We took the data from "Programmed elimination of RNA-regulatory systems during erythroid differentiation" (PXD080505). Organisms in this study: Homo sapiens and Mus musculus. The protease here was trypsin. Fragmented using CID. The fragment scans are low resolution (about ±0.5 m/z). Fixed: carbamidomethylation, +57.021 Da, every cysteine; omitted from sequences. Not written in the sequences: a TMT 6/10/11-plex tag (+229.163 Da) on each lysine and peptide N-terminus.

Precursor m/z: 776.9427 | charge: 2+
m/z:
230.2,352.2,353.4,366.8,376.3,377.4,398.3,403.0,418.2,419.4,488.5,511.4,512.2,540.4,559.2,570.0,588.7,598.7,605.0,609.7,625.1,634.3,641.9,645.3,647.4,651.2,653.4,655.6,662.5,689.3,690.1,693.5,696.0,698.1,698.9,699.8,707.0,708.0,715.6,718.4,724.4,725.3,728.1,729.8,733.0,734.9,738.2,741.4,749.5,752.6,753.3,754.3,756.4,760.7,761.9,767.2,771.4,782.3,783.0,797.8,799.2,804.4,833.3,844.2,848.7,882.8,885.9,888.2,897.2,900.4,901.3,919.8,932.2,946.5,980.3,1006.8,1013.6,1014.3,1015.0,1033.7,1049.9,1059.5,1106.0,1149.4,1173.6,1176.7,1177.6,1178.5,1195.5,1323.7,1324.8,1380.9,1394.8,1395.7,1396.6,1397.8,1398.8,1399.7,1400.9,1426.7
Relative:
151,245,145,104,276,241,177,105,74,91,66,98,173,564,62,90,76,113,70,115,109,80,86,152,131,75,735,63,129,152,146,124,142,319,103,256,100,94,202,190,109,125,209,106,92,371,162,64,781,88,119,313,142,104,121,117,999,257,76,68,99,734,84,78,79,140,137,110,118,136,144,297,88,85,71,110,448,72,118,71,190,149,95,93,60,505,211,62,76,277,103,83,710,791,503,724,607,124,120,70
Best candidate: FYLEPYLK plus a sodium ion in place of a proton (+21.982 Da), site not determined, probability 0.90
Observed mass: 1551.871 Da
Peaks accounted for:
749.5	y4
653.4	b3
804.4	b4
540.4	b2
1176.7	y7
1013.6	y6
376.3	y1
634.3	y3-18
588.7	y7^2+